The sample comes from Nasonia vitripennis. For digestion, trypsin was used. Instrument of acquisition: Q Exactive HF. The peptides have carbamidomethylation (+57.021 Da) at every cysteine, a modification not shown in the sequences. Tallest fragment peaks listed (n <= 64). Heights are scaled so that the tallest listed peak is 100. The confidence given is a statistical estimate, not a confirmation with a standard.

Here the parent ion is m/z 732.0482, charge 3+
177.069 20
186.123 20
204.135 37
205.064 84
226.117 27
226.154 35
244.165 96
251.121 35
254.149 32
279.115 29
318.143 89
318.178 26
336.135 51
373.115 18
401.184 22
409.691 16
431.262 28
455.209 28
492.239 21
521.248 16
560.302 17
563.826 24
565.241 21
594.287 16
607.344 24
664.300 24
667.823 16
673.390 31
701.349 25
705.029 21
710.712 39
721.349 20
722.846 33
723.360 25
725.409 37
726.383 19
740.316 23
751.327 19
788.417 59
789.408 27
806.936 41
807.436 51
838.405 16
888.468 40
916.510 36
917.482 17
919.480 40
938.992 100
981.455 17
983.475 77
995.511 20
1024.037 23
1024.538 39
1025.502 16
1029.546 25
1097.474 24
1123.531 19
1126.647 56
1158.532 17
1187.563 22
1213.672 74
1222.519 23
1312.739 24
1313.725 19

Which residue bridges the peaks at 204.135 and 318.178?
The separation is 114.043, consistent with asparagine (N) at residue mass 114.043.

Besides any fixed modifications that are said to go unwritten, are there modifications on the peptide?
Yes, it bears oxidation on M1.

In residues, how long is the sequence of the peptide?
19 residues long.

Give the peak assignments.
177.07 a2+, 186.12 y2-H2O+, 204.14 y2+, 205.06 b2+, 254.15 b3-CH4SO+, 318.14 b3+, 318.18 y3+, 401.18 b4-H2O+, 431.26 y4+, 560.30 y5+, 563.83 y10++, 565.24 internal TYYH, 607.34 y11++, 673.39 y6+, 710.71 precursor-CH4SO+++, 725.41 y13++, 726.38 precursor-NH3+++, 788.42 y7+, 806.94 y14++, 807.44 y14++ isotope, 888.47 y15++, 916.51 y8+, 938.99 b16++, 981.46 b8+, 1024.04 y18++, 1024.54 y18++ isotope, 1126.65 y10+, 1213.67 y11+, 1312.74 y12+

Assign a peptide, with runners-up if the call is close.
1. M(+15.99)GLTYYHVSPLKDLEINGK (0.99)

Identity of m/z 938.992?
Assignment for m/z 938.992: b16++, i.e. the first 16 residues (MGLTYYHVSPLKDLEI), charge 2+.

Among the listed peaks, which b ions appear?
b2, b3, b8 and b16.

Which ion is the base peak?
The peak at m/z 938.992 is b16++: the first 16 residues (MGLTYYHVSPLKDLEI), charge 2+.